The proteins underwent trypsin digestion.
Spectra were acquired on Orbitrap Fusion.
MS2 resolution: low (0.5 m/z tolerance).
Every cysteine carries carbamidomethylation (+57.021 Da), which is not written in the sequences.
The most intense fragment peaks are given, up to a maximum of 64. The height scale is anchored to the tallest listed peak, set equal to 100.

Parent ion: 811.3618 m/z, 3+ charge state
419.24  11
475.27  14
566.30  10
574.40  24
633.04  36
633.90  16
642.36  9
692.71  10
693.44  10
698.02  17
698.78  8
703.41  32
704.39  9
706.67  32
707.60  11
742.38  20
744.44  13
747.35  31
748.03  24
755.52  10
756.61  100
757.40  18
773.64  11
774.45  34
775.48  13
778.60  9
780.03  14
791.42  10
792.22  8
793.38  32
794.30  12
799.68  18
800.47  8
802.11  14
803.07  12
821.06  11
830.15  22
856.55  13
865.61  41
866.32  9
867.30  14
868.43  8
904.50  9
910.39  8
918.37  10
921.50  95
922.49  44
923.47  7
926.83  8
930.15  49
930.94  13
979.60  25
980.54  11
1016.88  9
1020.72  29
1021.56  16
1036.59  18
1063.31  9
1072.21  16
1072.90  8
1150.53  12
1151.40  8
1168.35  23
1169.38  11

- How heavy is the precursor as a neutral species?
  Neutral mass = 3 × (m/z − 1.00728) = 2431.064 Da.

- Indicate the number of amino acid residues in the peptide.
  It contains 21 residues.

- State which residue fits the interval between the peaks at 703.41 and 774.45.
  The separation is 71.04, consistent with alanine (A) at residue mass 71.04.

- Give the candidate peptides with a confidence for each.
  #1 EGDVDKDFDM(ox)PFVFAEVNADR	confident, 99%

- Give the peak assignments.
  y4+ (475.27), y5+ (574.40), y11++ (633.04), y6+ (703.41), y6+ M+1 (704.39), y12++ or b12++ (706.67), b7-NH3+ (742.38), b13-H2O++ (747.35), b13++ (756.61), y7+ (774.45), y7+ M+1 (775.48), b14-H2O++ (821.06), b14++ (830.15), b15-H2O++ (856.55), b15++ (865.61), y8-NH3+ (904.50), y8+ (921.50), y8+ M+1 (922.49), b16++ (930.15), b17++ (979.60), y17++ (1016.88), y9+ (1020.72), b18++ (1036.59), b19++ (1072.21)

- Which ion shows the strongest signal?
  m/z 756.61 is assigned as b13++, that is, the first 13 residues (EGDVDKDFDMPFV), charge 2+.

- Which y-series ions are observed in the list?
  y4, y5, y6, y7, y8, y9, y11 and y17.

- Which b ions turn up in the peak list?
  b13, b14, b15, b16, b17, b18 and b19.